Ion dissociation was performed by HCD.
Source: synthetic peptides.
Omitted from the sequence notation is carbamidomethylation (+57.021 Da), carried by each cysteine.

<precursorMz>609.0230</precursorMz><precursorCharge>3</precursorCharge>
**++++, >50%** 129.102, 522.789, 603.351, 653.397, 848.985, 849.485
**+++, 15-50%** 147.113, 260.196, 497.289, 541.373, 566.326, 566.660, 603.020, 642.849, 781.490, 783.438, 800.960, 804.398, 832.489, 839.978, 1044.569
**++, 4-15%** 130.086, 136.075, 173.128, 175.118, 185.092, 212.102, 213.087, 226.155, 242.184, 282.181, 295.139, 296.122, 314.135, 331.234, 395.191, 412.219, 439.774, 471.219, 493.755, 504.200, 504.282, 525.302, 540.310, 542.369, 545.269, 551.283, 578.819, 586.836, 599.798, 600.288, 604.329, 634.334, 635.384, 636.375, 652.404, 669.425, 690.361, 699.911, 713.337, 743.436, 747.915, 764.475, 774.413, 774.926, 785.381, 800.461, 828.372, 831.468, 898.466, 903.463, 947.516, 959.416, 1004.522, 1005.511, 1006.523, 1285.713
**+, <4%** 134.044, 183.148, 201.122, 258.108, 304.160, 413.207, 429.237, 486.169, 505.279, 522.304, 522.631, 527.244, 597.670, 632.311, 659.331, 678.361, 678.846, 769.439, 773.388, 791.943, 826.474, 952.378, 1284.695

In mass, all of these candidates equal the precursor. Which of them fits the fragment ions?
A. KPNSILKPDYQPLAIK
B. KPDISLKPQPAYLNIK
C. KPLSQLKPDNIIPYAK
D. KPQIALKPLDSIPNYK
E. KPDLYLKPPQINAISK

(A)
Matched b and y fragment ions: 25 for A, 8 for B, 6 for C, 5 for D and 5 for E.

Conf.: 99%
Fragment assignments: 129.10 y1-H2O, 130.09 y1-NH3, 136.08 immonium Y, 147.11 y1, 173.13 internal SI-CO, 185.09 internal PD-CO, 201.12 internal SI, 212.10 internal PN, 213.09 internal PD, 226.16 b2, 242.18 y2-H2O, 260.20 y2, 282.18 internal PLA, 331.23 y3, 412.22 internal PNSI, 439.77 b8²⁺, 497.29 b9²⁺, 522.30 b5-H2O, 522.79 y9²⁺, 525.30 internal PNSIL, 540.31 b5, 541.37 y5, 566.33 y15³⁺, 566.66 y15³⁺ isotope, 578.82 b10²⁺, 586.84 y10²⁺, 603.02 precursor-H2O³⁺, 603.35 precursor-NH3³⁺, 634.33 b11-NH3²⁺, 635.38 b6-H2O, 636.38 b6-NH3, 642.85 b11²⁺, 652.40 y6-NH3, 653.40 b6, 669.43 y6, 743.44 y13²⁺, 747.92 b13²⁺, 774.93 b14-NH3²⁺, 781.49 b7, 783.44 b14²⁺, 791.94 y14-NH3²⁺, 800.46 y14²⁺, 800.96 y14²⁺ isotope, 831.47 b15-NH3²⁺, 832.49 y7, 839.98 b15²⁺, 848.99 y15²⁺, 849.49 y15²⁺ isotope, 947.52 y8, 1044.57 y9, 1284.70 b11